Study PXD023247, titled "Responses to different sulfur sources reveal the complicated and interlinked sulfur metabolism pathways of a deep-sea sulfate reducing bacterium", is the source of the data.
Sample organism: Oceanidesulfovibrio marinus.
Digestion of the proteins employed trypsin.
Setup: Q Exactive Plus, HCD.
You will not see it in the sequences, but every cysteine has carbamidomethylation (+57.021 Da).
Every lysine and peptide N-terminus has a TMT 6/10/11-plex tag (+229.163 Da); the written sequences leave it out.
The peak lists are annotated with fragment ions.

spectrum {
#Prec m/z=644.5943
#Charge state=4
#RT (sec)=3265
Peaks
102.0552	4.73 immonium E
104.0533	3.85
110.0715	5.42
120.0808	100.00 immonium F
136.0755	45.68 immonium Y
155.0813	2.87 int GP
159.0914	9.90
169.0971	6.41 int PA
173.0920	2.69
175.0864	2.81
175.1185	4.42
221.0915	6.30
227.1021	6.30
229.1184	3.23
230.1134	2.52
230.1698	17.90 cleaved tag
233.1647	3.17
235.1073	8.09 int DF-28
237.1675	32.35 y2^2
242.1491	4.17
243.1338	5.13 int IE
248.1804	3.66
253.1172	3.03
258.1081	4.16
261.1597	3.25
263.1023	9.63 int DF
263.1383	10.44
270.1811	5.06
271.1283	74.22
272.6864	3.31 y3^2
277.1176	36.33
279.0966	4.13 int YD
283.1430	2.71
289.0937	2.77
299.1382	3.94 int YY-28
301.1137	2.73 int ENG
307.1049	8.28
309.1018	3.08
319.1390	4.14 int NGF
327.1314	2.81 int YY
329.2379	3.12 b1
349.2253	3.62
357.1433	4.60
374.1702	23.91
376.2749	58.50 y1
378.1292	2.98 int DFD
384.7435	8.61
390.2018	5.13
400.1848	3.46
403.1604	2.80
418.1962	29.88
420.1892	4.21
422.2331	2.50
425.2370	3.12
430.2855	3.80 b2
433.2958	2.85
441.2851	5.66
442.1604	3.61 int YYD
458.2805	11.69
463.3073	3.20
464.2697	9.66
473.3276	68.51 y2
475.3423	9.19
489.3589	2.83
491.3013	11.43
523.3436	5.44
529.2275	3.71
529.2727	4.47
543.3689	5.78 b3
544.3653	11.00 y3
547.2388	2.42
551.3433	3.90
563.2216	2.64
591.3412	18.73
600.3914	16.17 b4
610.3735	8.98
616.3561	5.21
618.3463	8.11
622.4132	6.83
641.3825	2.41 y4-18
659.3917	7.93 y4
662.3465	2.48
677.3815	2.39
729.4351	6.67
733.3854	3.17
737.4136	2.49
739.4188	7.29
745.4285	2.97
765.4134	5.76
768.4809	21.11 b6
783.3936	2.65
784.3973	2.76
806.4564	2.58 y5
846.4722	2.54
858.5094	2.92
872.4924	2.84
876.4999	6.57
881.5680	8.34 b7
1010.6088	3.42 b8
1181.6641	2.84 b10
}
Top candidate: VTIGPAIENGFYYDFDAPK (prob. 99%)
PTMs: only the fixed ones | Error: +2.7 ppm | Intensity explained: 50% | Bonds covered: 13 of 18 | Source protein: Threonine--tRNA ligase (thrS, A0ABX6NJM7) | Organism: Oceanidesulfovibrio marinus | Stretches of unproven order: P5-A6, N9-G10, F11-D14